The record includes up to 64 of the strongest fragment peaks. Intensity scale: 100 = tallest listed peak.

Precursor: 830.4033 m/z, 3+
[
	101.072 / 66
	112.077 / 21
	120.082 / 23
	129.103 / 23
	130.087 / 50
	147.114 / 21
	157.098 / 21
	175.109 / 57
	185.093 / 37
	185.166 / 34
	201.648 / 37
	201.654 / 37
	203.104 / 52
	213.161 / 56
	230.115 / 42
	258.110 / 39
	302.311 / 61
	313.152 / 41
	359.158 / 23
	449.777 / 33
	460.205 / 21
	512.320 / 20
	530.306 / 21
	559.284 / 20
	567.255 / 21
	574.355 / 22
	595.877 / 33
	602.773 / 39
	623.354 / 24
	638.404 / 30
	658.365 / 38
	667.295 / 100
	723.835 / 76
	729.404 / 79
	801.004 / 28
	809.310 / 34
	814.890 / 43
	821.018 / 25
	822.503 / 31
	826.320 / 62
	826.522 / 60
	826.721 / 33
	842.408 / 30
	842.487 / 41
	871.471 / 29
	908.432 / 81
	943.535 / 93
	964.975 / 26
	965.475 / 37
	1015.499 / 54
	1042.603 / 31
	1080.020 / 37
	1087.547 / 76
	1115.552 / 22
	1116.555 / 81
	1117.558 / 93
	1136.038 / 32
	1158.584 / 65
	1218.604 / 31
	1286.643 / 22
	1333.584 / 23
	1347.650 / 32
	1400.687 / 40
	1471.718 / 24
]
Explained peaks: 908.43 y17++ | 1087.55 y10 | 101.07 immonium Q | 1158.58 y11 | 175.11 a2 | 1015.50 y19++ | 203.10 b2 | 130.09 y1-NH3 | 313.15 b3-H2O | 1400.69 y13 | 185.09 b2-H2O | 1080.02 y20++ | 965.48 y18++ M+1 | 842.41 y16-NH3++ | 871.47 y8 | 964.98 y18++ | 623.35 y6 | 1471.72 y14 | 359.16 internal TQE | 129.10 y1-H2O | 120.08 immonium F | 1286.64 y12 | 460.21 b4 | 147.11 y1
Match: TTQETIDQTANQASETFSGFGKK
Assignment confidence: almost certain
Modifications: none; Mass error: +6.5 ppm; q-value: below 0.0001; Protein match: Adiposis regulatory factor (ADIRF, Q2NKR5); Location: 49-71; Stretches of unproven order: D7-T9, S14-E15, T16-F17, S18-K22

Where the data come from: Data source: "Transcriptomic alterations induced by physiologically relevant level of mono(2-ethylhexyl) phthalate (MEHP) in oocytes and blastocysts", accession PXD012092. The sample was obtained from Bos taurus. Sample conditions: material: in vitro matured oocytes (pool of 200). Peptides were produced with trypsin as the protease. Acquired on Q Exactive.